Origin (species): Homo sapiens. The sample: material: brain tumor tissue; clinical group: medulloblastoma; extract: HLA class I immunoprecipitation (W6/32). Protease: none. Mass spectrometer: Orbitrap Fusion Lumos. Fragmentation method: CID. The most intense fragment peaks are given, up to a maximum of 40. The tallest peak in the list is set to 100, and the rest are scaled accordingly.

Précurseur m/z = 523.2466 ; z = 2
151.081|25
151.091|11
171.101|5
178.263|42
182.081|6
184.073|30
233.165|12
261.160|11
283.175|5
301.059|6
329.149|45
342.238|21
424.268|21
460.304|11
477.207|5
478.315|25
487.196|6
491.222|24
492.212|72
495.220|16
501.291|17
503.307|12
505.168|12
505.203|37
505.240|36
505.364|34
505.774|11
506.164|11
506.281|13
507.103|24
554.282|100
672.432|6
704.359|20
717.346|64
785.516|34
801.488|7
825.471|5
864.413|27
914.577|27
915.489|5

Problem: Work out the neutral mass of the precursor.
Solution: In daltons, 1044.479, from (m/z − 1.00728) × 2.

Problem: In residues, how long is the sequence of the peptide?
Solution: A total of 8 residues.

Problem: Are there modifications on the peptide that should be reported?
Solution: The answer is no.

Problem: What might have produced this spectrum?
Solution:
1) DEPLVYFY (0.99)

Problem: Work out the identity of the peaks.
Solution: 182.081 [y1], 329.149 [y2], 492.212 [y3], 704.359 [y5], 554.282 [b5], 717.346 [b6], 864.413 [b7]

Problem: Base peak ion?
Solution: mz=554.282; ion=b5; description=the first 5 residues (DEPLV), charge 1+